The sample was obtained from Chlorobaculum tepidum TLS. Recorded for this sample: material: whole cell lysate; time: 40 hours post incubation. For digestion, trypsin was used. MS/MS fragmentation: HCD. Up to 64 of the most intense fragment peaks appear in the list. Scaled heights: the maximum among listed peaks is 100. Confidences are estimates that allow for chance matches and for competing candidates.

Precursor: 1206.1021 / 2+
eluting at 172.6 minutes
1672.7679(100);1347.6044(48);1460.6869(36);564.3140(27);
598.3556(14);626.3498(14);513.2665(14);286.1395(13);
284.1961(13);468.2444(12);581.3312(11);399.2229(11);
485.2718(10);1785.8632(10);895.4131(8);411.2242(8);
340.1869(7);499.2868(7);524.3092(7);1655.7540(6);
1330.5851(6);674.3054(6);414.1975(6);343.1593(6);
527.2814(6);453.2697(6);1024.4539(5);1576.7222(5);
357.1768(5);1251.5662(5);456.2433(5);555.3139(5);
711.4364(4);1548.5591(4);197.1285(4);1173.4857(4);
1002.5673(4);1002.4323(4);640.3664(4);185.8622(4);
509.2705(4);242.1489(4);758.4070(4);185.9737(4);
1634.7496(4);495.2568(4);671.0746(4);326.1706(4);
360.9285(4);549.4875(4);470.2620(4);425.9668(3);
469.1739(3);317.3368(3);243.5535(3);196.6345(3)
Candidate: AGVDGLLIPDLPPEESEDFLER, probability 90%
Theoretical neutral mass: 2410.1904 Da
Precursor mass error: -0.3 ppm
Intensity explained: 67%
Organism: Chlorobaculum tepidum
Assigned peaks: 1672.7679 is y14, 1347.6044 is y11, 1460.6869 is y12, 564.3140 is y4, 598.3556 is a7, 626.3498 is b7, 513.2665 is b6, 286.1395 is DGL internal, 284.1961 is GLL internal, 399.2229 is DGLL internal, 485.2718 is a6, 1785.8632 is y15, 895.4131 is y7, 1655.7540 is y14-NH3, 1330.5851 is y11-NH3, 674.3054 is y11(2+), 343.1593 is b4, 1024.4539 is y8, 495.2568 is b6-H2O, 326.1706 is IPD internal